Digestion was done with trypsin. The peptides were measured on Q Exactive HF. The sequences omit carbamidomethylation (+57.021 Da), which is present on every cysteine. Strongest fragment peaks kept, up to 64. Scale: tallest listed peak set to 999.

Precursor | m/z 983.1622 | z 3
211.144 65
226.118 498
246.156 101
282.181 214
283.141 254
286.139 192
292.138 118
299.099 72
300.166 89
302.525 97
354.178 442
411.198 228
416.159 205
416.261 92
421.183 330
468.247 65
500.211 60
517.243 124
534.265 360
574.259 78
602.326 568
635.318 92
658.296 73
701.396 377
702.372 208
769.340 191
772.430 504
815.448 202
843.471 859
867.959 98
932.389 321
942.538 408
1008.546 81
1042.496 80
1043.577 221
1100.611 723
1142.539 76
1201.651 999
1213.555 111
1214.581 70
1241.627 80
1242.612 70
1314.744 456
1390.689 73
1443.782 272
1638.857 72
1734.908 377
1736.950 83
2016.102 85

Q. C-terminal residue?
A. Arginine (R)

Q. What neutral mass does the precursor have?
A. Evaluating 3 × (m/z − 1.00728) gives 2946.465 Da.

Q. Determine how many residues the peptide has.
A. The peptide is 29 residues long.

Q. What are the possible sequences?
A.
* GDWGPQQYPLAPGHEITGTVAAVGEAVAR [0.99]

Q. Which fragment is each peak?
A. {"246.156": "y(2)", "416.261": "y(4)", "602.326": "y(6)", "701.396": "y(7)", "772.430": "y(8)", "843.471": "y(9)", "942.538": "y(10)", "1043.577": "y(11)", "1100.611": "y(12)", "1201.651": "y(13)", "1314.744": "y(14)", "1443.782": "y(15)", "1734.908": "y(18)", "867.959": "y(18)²⁺", "2016.102": "y(21)", "1008.546": "y(21)²⁺", "416.159": "b(4)", "769.340": "b(7)", "932.389": "b(8)", "1142.539": "b(10)", "1213.555": "b(11)", "211.144": "internal-PL", "226.118": "internal-PQ", "282.181": "internal-PLA", "283.141": "internal-GPQ", "286.139": "internal-VGE", "292.138": "internal-PGH", "354.178": "internal-PQQ", "411.198": "internal-GPQQ", "421.183": "internal-PGHE", "517.243": "internal-PQQY", "534.265": "internal-PGHEI", "635.318": "internal-PGHEIT"}

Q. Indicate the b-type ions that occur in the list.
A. b4, b7, b8, b10 and b11.

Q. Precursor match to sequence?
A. Theory gives m/z 983.1614; the error is then +0.8 ppm.